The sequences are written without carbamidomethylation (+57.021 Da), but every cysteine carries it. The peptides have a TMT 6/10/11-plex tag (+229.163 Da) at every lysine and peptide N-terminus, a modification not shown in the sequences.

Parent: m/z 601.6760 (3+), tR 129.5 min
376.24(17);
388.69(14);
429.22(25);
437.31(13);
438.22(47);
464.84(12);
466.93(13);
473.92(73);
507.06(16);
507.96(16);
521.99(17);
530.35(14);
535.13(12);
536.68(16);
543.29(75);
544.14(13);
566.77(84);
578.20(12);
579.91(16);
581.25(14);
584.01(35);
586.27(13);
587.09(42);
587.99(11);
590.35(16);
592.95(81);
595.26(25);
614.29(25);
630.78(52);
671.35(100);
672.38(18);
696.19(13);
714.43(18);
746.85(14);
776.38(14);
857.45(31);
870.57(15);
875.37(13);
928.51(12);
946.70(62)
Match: LSAQFVAWGAPASLR (near certain)
Mods: only the fixed ones | Chemical formula: C81[13C]4H132N21[15N]O21 | Theoretical neutral mass: 1802.0042 Da | Precursor error: +1.1 ppm | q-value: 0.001 | Protein match: NADH-dependent butanol dehydrogenase A (PAPYR_276, A0ABQ8UVA6) | Protein positions: 329-343 | Protein's organism: Paratrimastix pyriformis | Observed mass: 1802.006 Da
Peak assignments:
376.24(17) = unknown;
388.69(14) = unknown;
429.22(25) = y8^2+ or y4-17;
437.31(13) = unknown;
438.22(47) = unknown;
464.84(12) = y9^2+ or b7-18^2+;
466.93(13) = unknown;
473.92(73) = b7^2+;
507.06(16) = unknown;
507.96(16) = unknown;
521.99(17) = unknown;
530.35(14) = unknown;
535.13(12) = unknown;
536.68(16) = unknown;
543.29(75) = y5;
544.14(13) = y5 isotope;
566.77(84) = b8^2+;
578.20(12) = unknown;
579.91(16) = unknown;
581.25(14) = unknown;
584.01(35) = unknown;
586.27(13) = b9-18^2+;
587.09(42) = unknown;
587.99(11) = unknown;
590.35(16) = unknown;
592.95(81) = unknown;
595.26(25) = b9^2+;
614.29(25) = y6;
630.78(52) = b10^2+;
671.35(100) = y7;
672.38(18) = y7 isotope;
696.19(13) = unknown;
714.43(18) = unknown;
746.85(14) = unknown;
776.38(14) = b5;
857.45(31) = y8;
870.57(15) = unknown;
875.37(13) = b6;
928.51(12) = y9;
946.70(62) = unknown

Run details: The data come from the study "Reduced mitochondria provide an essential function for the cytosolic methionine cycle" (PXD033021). The biological source of the sample is Paratrimastix pyriformis. Conditions of this sample: material: cells; tmt channels: differential centrifugation subcellular fractions (LOPIT). Enzymatic digestion was performed using trypsin. The spectra come from Orbitrap Fusion, and fragmentation was by CID. MS2 resolution: low (0.5 m/z tolerance).